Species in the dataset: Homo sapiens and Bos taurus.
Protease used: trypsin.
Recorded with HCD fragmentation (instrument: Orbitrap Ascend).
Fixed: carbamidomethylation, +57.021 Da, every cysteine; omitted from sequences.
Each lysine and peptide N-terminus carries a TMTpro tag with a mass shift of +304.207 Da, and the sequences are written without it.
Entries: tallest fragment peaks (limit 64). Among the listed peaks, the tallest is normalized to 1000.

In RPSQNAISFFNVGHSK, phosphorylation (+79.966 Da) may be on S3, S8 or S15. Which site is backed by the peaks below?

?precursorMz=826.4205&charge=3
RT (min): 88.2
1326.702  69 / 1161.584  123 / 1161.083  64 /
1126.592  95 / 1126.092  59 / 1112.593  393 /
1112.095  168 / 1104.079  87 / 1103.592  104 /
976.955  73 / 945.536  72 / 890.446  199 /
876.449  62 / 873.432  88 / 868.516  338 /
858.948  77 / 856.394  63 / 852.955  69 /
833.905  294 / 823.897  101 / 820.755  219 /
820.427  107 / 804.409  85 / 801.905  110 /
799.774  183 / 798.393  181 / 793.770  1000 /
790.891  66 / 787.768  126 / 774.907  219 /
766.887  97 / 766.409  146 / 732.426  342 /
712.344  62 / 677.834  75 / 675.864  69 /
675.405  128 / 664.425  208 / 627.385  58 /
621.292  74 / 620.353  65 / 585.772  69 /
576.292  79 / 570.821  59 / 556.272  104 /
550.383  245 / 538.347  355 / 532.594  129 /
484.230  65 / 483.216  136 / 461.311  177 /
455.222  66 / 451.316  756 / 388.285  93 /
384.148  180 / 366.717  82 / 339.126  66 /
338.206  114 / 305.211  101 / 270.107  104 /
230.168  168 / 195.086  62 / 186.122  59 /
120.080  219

The peptide is RPS(+79.97)QNAISFFNVGHSK; the site is S3. For b5^2 at 484.230, b7^2 at 576.292 and y9 at 1326.702, S3 gives a match and placement on S8 gives none. Ion evidence (y2 at 538.347, y3 at 675.405 and y4 at 732.426) fits S3, not S15.

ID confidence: very likely
Peak assignments:
- parent-98^3, 793.770
- y1, 451.316
- y2, 538.347
- y4, 732.426
- immonium F, 120.080
- b11-98^2, 774.907
- parent-17^3, 820.755
- b1, 461.311
- y3, 675.405
- y3^2, 338.206
- parent-18^3, 820.427
- tag ion, 305.211
- b11^2, 823.897
- b12^2, 873.432
- y4^2, 366.717
- b7^2, 576.292
- y6, 945.536
- b13-98^2, 852.955
- y9, 1326.702
- b5^2, 484.230
- int. GH, 195.086
- b8-98^2, 570.821
- b3-98, 627.385